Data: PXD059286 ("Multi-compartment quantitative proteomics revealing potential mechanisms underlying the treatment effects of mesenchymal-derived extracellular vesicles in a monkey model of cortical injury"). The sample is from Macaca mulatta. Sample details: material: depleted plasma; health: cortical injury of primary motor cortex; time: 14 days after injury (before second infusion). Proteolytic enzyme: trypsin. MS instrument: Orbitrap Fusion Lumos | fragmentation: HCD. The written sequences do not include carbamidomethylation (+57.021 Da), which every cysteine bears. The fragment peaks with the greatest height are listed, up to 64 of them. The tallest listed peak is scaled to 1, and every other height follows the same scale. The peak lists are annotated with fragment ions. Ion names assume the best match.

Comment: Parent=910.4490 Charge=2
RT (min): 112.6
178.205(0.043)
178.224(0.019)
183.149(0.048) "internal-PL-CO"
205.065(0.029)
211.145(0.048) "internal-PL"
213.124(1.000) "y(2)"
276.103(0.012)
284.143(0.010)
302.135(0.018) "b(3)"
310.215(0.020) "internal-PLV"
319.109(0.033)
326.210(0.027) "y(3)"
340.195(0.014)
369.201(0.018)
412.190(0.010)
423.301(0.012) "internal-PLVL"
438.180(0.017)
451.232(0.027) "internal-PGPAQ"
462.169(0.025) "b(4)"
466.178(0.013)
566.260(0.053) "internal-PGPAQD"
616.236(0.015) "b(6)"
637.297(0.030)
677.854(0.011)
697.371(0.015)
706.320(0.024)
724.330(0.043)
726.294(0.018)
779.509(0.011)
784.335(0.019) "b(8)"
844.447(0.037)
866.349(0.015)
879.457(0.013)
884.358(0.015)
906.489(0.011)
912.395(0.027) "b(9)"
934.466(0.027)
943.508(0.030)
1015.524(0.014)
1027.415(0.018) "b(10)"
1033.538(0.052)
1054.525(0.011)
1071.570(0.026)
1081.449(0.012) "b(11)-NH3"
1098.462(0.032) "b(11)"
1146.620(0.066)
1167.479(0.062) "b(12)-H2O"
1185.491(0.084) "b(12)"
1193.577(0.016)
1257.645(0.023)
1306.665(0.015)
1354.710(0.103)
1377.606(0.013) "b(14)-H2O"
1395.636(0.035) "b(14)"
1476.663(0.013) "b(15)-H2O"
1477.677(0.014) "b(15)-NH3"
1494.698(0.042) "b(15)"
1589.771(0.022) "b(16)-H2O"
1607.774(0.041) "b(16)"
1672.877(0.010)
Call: TAECPGPAQDASPLVLPP
Match confidence: 99%
PTMs: only the fixed ones
Formula: C79H126N20O27S
Calculated monoisotopic mass: 1818.8822 Da
Error: +0.7 ppm
Share of listed intensity explained: 67%
Bonds covered: 11 of 17
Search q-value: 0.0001
Protein match: Cystatin fetuin-B-type domain-containing protein (EGK_11810, G7MJ29)
Residues: 365-382
Protein's organism: Macaca mulatta